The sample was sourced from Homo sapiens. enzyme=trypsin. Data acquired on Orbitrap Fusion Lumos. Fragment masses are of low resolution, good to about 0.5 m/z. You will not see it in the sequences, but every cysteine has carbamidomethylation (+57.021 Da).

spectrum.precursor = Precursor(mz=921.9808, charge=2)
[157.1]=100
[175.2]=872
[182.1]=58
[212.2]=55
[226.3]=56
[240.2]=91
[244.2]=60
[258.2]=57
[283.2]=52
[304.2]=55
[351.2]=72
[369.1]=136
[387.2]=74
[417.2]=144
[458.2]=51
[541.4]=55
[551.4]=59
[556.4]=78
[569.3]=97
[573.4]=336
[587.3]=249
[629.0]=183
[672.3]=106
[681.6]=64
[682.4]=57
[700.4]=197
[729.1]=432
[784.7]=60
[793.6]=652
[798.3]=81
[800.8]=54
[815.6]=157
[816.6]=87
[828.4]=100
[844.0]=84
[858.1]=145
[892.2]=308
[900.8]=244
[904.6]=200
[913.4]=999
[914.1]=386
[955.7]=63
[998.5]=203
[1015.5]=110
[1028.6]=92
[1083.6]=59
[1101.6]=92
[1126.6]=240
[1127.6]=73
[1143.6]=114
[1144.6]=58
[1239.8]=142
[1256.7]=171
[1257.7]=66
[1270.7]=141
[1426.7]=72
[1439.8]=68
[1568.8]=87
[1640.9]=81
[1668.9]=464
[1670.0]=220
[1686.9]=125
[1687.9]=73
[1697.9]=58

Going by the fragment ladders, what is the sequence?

Precursor record: m/z 921.9808 | charge 2+ | neutral mass 1841.947 Da.

Start at 19.018 (water plus a proton) and follow the y series from the C-terminus:
y1 175.2: +156.2 = R
y2 304.2: +129.0 = E
y3 417.2: +113.0 = L/I
y4 573.4: +156.2 = R
y6 815.6: +242.2 = a mass that would fit E + L/I, or K/Q + N
y8 1015.5: +199.9 = a mass that would fit A + E, or L/I + S, or T + V
y9 1143.6: +128.1 = K/Q
y10 1256.7: +113.1 = L/I
Step from the final y ion to the whole peptide (MH+): 586.3 = an unassigned stretch

b series | from N-terminus | start H+ (1.007):
b2 258.2: +257.2 = a mass that would fit A + W, or C(+57.02) + P, or E + K/Q, or R + T
b3 387.2: +129.0 = E
b4 458.2: +71.0 = A
b5 587.3: +129.1 = E
b6 700.4: +113.1 = L/I
b7 828.4: +128.0 = K/Q
b9 1028.6: +200.2 = a mass that would fit A + E, or L/I + S, or T + V
b11 1270.7: +242.1 = a mass that would fit E + L/I, or K/Q + N
b12 1426.7: +156.0 = R
b14 1668.9: +242.2 = a mass that would fit E + L/I, or K/Q + N
Beyond the last b ion, up to the whole peptide (MH+, less water): 156.0 = R

Sequence with mass gaps: [gap 257.2]EAEL(K/Q)[gap 200.2][gap 242.1]RLER. I and L are not distinguished.

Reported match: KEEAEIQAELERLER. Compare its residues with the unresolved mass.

- KE: calculated 257.138, observed 257.2
- AE: calculated 200.080, observed 200.2
- LE: calculated 242.127, observed 242.1
The whole peptide comes to 1841.948 Da, against 1841.947 measured.

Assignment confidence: 0.99
Marked peaks: y1-H2O (157.1) | y1 (175.2) | b2-H2O (240.2) | b2 (258.2) | y2 (304.2) | b3-H2O (369.1) | b3 (387.2) | y3 (417.2) | b4 (458.2) | y4-NH3 (556.4) | b5-H2O (569.3) | y4 (573.4) | b5 (587.3) | y10++ (629.0) | a6 (672.3) | b6 (700.4) | y12++ (729.1) | y13-H2O++ (784.7) | y13++ (793.6) | y6 (815.6) | y6 iso1 (816.6) | b7 (828.4) | y14++ (858.1) | precursor-H2O++ (913.4) | y8-NH3 (998.5) | y8 (1015.5) | b9 (1028.6) | y9-NH3 (1126.6) | y9-NH3 iso1 (1127.6) | y9 (1143.6) | y9 iso1 (1144.6) | y10-NH3 (1239.8) | y10 (1256.7) | y10 iso1 (1257.7) | b11 (1270.7) | b12 (1426.7) | y12-NH3 (1439.8) | y13-NH3 (1568.8) | a14 (1640.9) | b14 (1668.9) | b14 iso1 (1670.0) | y14-NH3 (1697.9)